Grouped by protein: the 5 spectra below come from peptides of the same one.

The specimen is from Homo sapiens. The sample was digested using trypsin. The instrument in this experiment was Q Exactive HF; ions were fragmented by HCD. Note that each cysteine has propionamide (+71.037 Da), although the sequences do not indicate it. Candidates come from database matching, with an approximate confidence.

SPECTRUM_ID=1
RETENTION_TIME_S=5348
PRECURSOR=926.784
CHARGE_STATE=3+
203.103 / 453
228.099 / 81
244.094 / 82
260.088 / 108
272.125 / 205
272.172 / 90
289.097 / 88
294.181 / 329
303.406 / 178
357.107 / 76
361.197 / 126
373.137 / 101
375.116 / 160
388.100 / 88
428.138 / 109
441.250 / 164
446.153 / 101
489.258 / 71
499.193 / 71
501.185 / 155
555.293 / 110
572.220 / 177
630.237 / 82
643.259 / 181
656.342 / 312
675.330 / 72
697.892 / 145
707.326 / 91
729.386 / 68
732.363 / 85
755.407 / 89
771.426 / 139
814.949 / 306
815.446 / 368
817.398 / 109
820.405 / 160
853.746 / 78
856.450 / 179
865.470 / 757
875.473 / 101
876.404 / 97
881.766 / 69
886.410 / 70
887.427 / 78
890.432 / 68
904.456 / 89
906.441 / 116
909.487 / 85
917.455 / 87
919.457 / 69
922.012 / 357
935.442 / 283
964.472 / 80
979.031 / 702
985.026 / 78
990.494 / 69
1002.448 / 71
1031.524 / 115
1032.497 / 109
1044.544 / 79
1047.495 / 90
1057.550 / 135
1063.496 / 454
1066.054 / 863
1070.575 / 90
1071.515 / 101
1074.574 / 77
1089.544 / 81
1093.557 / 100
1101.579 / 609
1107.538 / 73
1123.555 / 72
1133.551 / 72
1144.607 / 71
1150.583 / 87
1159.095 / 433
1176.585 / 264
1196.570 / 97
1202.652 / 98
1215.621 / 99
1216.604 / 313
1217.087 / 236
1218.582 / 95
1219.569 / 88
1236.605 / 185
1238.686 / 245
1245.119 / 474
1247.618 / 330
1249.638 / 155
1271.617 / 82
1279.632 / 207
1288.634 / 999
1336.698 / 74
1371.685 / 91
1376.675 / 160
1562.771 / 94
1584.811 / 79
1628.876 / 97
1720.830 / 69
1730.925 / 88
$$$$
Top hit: TTSGDDACNLTSFRPATLTVTNFFK [99%]
Assignments: 1288.634 (y23^2) | 1066.054 (y18^2) | 865.470 (y15^2) | 979.031 (y17^2) | 1101.579 (y19^2) | 1245.119 (y22^2) | 203.103 (b2) | 1159.095 (y20^2) | 815.446 (y14^2+i) | 922.012 (y16^2) | 294.181 (y2) | 1216.604 (y21^2) | 656.342 (y5) | 814.949 (y14^2) | 1238.686 (y11) | 1279.632 (y23-H2O^2) | 272.125 (b3-H2O) | 1236.605 (y22-NH3^2) | 856.450 (y7) | 441.250 (y3) | 375.116 (internal SGDD) | 697.892 (y12^2) | 771.426 (y13^2) | 1057.550 (y18-NH3^2) | 555.293 (y4) | 260.088 (internal SGD) | 1628.876 (y14) | 1070.575 (y9) | 755.407 (y6) | 289.097 (internal CN) | 1150.583 (y20-NH3^2) | 630.237 (b7-H2O)

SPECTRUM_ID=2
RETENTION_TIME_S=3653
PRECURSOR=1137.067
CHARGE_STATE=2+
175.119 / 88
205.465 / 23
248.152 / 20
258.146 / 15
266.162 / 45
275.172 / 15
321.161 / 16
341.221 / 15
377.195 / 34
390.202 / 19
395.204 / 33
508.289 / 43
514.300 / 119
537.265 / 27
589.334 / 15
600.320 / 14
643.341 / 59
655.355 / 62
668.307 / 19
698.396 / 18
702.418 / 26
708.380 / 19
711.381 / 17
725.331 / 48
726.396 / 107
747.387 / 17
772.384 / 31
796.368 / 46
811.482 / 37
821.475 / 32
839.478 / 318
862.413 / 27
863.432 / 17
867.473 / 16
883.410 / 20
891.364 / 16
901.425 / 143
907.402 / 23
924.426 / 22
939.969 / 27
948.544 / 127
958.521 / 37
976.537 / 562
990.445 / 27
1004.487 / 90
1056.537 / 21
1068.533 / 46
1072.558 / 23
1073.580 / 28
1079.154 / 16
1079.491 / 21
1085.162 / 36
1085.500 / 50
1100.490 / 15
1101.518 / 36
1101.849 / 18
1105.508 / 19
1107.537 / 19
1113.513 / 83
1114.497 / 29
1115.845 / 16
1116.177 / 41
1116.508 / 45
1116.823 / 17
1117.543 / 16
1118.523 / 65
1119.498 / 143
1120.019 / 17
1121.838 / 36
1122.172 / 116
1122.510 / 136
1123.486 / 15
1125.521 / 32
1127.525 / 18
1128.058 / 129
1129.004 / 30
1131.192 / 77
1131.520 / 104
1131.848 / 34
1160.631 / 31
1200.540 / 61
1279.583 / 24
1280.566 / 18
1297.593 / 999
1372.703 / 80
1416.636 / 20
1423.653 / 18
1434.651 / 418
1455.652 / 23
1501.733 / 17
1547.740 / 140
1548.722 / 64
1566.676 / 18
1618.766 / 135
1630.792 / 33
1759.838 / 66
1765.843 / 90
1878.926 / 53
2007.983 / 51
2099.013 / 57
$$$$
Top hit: HKELFALHPSPDEEEPIER [99%]
Assignments: 1297.593 (y11) | 976.537 (b8) | 1434.651 (y12) | 839.478 (b7) | 901.425 (y7) | 1547.740 (y13) | 1618.766 (y14) | 1128.058 (precursor-H2O^2) | 948.544 (a8) | 514.300 (y4) | 726.396 (b6) | 1004.487 (y17^2) | 1765.843 (y15) | 175.119 (y1) | 1113.513 (y9) | 1372.703 (b12) | 1759.838 (b15) | 655.355 (b5) | 1200.540 (y10) | 643.341 (y5) | 2099.013 (b18) | 1878.926 (y16) | 2007.983 (y17) | 1068.533 (y18^2) | 266.162 (b2) | 508.289 (b4) | 958.521 (b8-H2O) | 811.482 (a7) | 377.195 (b3-H2O) | 1630.792 (b14) | 395.204 (b3) | 821.475 (b7-H2O) | 1160.631 (b10) | 772.384 (y6) | 1073.580 (b9) | 939.969 (y16^2) | 1279.583 (y11-H2O) | 1416.636 (y12-H2O) | 248.152 (b2-H2O) | 708.380 (b6-H2O) | 390.202 (internal ELF) | 1280.566 (y11-NH3) | 698.396 (a6) | 1501.733 (b13) | 258.146 (internal KE)

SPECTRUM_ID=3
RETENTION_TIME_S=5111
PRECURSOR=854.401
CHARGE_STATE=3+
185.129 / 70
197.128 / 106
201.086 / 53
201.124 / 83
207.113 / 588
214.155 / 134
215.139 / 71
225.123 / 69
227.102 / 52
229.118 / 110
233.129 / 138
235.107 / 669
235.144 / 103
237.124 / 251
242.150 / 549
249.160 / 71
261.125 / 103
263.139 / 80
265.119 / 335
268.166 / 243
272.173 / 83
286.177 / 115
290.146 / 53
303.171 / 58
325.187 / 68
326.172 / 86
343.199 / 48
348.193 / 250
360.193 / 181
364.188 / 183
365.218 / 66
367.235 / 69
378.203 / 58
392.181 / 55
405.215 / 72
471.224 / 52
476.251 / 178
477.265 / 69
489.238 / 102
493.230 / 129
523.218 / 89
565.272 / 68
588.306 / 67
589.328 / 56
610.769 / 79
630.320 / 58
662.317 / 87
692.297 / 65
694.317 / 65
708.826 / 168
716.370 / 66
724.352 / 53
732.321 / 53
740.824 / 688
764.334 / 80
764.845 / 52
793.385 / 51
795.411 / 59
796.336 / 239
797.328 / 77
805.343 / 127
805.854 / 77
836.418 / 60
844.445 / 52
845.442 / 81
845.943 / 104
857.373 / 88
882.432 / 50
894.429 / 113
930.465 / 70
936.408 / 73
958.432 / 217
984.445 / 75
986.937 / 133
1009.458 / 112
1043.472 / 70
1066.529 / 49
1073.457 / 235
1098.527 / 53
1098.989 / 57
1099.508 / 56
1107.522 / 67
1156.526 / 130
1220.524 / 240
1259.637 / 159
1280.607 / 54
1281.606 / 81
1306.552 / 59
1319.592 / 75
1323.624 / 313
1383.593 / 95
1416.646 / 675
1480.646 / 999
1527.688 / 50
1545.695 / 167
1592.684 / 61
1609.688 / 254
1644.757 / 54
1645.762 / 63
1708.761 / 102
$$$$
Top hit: AYIQITYVEPYFDTYEM(ox)KDR [99%]
Assignments: 1480.646 (y11) | 740.824 (y11^2) | 1416.646 (y11-CH4SO) | 235.107 (b2) | 207.113 (a2) | 242.150 (internal IQ) | 265.119 (internal TY) | 1609.688 (y12) | 237.124 (internal TY-CO) | 348.193 (b3) | 1220.524 (y9) | 796.336 (y12-H2O^2) | 1073.457 (y8) | 958.432 (y7) | 364.188 (internal TYV) | 360.193 (internal ITY-H2O) | 476.251 (b4) | 708.826 (y11-CH4SO^2) | 1545.695 (y12-CH4SO) | 233.129 (internal PY-CO) | 214.155 (internal IQ-CO) | 986.937 (y15^2) | 1156.526 (y9-CH4SO) | 493.230 (internal TYVE) | 805.343 (y12^2) | 894.429 (y7-CH4SO) | 1009.458 (y8-CH4SO) | 229.118 (internal VE) | 197.128 (internal IT-H2O) | 235.144 (internal YV-CO) | 261.125 (internal PY) | 1708.761 (y13) | 489.238 (internal YVEP) | 1383.593 (y10) | 523.218 (internal PYFD) | 857.373 (y6) | 326.172 (internal VEP) | 201.124 (internal VE-CO) | 263.139 (internal YV) | 610.769 (y9^2) | 1319.592 (y10-CH4SO) | 936.408 (y14^2) | 405.215 (internal YIQ) | 215.139 (internal IT) | 1043.472 (y16^2) | 565.272 (y4) | 325.187 (internal QIT-H2O) | 1107.522 (y17^2) | 694.317 (y5) | 692.297 (y10^2) | 1645.762 (y13-CH4SO+i) | 1592.684 (y12-NH3) | 836.418 (b7-NH3) | 630.320 (y5-CH4SO) | 378.203 (internal ITY) | 1098.989 (y17-NH3^2) | 589.328 (b5) | 392.181 (internal YVE) | 1644.757 (y13-CH4SO) | 732.321 (y11-NH3^2) | 290.146 (y2) | 227.102 (internal EP) | 793.385 (y6-CH4SO) | 343.199 (internal QIT)

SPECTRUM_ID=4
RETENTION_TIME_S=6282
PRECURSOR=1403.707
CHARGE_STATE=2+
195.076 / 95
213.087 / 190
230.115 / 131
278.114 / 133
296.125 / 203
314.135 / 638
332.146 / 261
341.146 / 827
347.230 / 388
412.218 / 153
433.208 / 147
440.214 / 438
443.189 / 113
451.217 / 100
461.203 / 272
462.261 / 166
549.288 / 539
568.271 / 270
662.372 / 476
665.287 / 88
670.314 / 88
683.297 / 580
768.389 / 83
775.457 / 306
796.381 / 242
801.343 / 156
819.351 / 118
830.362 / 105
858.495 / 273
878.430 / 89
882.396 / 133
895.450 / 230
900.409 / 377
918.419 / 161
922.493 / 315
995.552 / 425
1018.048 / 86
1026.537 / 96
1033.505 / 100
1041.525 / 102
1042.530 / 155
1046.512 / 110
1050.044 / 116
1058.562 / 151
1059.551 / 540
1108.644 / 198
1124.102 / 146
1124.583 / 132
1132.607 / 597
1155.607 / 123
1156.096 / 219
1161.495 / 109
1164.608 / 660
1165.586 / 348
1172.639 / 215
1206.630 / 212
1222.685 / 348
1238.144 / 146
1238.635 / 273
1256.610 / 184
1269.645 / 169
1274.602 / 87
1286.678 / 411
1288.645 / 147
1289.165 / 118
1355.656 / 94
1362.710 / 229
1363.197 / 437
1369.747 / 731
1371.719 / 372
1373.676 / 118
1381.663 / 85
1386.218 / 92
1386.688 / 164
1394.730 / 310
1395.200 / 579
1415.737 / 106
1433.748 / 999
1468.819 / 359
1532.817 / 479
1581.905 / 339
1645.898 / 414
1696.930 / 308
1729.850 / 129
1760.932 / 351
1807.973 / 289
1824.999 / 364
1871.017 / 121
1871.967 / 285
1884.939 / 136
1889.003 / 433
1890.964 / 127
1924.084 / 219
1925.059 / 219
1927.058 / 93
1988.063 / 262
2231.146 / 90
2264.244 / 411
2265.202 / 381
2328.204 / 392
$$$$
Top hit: ETTFPDQVQDLVFNLHM(ox)ILSDTVK [99%]
Assignments: 1433.748 (y12) | 341.146 (internal PDQ) | 1369.747 (y12-CH4SO) | 1164.608 (y20^2) | 314.135 (b3-H2O) | 1132.607 (y20-CH4SO^2) | 683.297 (internal PDQVQD) | 1395.200 (precursor-NH3^2) | 1059.551 (y9) | 549.288 (y5) | 1532.817 (y13) | 662.372 (y6) | 440.214 (internal PDQV) | 1889.003 (y16) | 995.552 (y9-CH4SO) | 1645.898 (y14) | 1286.678 (y11) | 2328.204 (y20) | 347.230 (y3) | 900.409 (b8-H2O) | 1824.999 (y16-CH4SO) | 1468.819 (y13-CH4SO) | 1760.932 (y15) | 1222.685 (y11-CH4SO) | 1581.905 (y14-CH4SO) | 922.493 (y8) | 1696.930 (y15-CH4SO) | 775.457 (y7) | 1871.967 (y16-NH3) | 858.495 (y8-CH4SO) | 1238.635 (y21^2+i) | 461.203 (b4-H2O) | 568.271 (internal PDQVQ) | 1988.063 (y17) | 332.146 (b3) | 1156.096 (y20-NH3^2) | 1172.639 (y10) | 1108.644 (y10-CH4SO) | 213.087 (b2-H2O) | 1269.645 (y11-NH3) | 462.261 (y4) | 918.419 (b8) | 801.343 (b7-H2O) | 1042.530 (y9-NH3) | 1058.562 (y18^2) | 1288.645 (y22^2) | 1238.144 (y21^2) | 1884.939 (b16) | 1729.850 (b15-H2O) | 1155.607 (y10-NH3) | 819.351 (b7) | 1373.676 (b12) | 1050.044 (y18-NH3^2) | 1161.495 (b10) | 1415.737 (y12-H2O) | 1355.656 (b12-H2O) | 2231.146 (y19) | 1274.602 (b11)

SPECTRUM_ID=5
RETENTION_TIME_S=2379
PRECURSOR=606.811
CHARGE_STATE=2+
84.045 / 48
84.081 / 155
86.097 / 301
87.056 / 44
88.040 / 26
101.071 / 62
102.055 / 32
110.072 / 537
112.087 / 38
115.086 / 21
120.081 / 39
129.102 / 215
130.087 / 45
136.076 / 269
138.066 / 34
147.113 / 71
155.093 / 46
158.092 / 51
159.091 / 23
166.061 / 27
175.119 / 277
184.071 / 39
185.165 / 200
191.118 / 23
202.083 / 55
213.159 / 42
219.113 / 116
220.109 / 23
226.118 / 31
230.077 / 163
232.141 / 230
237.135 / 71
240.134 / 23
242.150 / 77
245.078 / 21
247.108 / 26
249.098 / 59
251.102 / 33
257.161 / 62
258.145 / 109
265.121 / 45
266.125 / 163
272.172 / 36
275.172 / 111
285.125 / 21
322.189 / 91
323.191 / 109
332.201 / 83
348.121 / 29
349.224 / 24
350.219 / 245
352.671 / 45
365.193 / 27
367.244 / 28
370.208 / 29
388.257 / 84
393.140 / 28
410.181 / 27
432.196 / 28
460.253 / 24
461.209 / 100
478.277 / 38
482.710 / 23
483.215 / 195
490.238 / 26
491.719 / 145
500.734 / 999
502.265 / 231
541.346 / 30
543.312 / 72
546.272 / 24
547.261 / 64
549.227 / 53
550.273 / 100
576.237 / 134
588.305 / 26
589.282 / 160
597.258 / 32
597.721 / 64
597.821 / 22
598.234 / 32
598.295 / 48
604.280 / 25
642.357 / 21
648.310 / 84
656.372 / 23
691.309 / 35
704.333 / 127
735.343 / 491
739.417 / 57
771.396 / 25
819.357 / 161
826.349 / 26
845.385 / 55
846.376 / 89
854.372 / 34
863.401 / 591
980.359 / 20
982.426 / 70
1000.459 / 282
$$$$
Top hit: IVHQSTGWER [99%]
Assignments: 500.734 (y8^2) | 863.401 (y7) | 110.072 (imm H) | 735.343 (y6) | 86.097 (imm L/I) | 1000.459 (y8) | 175.119 (y1) | 350.219 (b3) | 185.165 (a2) | 266.125 (internal HQ) | 550.273 (y9^2) | 846.376 (y7-NH3) | 648.310 (y5) | 237.135 (internal VH) | 547.261 (y4) | 101.071 (imm Q) | 845.385 (y7-H2O) | 158.092 (y1-NH3) | 598.295 (precursor-NH3^2) | 84.045 (imm E-H2O) | 213.159 (b2) | 112.087 (imm R-NH3) | 478.277 (b4) | 102.055 (imm E) | 365.193 (internal VHQ) | 490.238 (y3) | 159.091 (imm W)

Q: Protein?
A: Dedicator of cytokinesis protein 7 (DOCK7, Q96N67).